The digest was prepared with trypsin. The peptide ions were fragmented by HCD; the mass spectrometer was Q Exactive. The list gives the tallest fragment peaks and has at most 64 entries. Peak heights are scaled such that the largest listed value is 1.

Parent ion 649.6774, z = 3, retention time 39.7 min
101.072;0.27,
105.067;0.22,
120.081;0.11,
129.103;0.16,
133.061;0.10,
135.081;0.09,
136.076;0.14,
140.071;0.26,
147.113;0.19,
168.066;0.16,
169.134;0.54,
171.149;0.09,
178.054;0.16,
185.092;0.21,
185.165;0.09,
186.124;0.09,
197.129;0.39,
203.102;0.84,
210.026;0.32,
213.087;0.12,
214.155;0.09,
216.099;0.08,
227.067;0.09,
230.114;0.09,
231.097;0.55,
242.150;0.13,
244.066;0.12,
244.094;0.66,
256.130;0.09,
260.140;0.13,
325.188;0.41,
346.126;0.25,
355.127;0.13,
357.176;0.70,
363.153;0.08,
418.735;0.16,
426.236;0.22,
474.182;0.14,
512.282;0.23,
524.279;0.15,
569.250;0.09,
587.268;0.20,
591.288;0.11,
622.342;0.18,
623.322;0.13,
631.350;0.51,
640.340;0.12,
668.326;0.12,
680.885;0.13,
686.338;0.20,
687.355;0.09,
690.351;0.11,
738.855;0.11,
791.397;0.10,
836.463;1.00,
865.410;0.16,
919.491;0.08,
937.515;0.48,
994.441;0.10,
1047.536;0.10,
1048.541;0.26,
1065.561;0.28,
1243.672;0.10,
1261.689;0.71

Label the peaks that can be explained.
147.113 → y1 +K
512.282 → y4 +HEV
640.340 → y5 +Q
836.463 → y7 +PV
418.735 → y7²⁺
937.515 → y8 +T
1065.561 → y9 +Q
1261.689 → y11 +PV
631.350 → y11²⁺
680.885 → y12²⁺ +V
231.097 → b2 +TE
346.126 → b3 +D
474.182 → b4 +Q
587.268 → b5 +L
686.338 → b6 +V
129.103 → y1-H2O
623.322 → y5-NH3
919.491 → y8-H2O
1048.541 → y9-NH3
524.279 → y9-H2O²⁺
1243.672 → y11-H2O
213.087 → b2-H2O
569.250 → b5-H2O
668.326 → b6-H2O
203.102 → a2
169.134 → internal-VP-CO
197.129 → internal-VP
214.155 → internal-QL-CO
216.099 → internal-DQ-CO
230.114 → internal-QT
242.150 → internal-QL
244.094 → internal-DQ
325.188 → internal-PVQ
357.176 → internal-DQL
426.236 → internal-PVQT
591.288 → internal-PVQHE
101.072 → immonium Q

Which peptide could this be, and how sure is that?
TEDQLVPVQTPVQHEVK
ID confidence: 99%
Other candidates: n/a

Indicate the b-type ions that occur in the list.
b2, b3, b4, b5 and b6.

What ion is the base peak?
The peak at m/z 836.463 is assigned to y7, which represents the last 7 residues (PVQHEVK), charge 1+.

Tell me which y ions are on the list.
y1, y4, y5, y7, y8, y9, y11 and y12.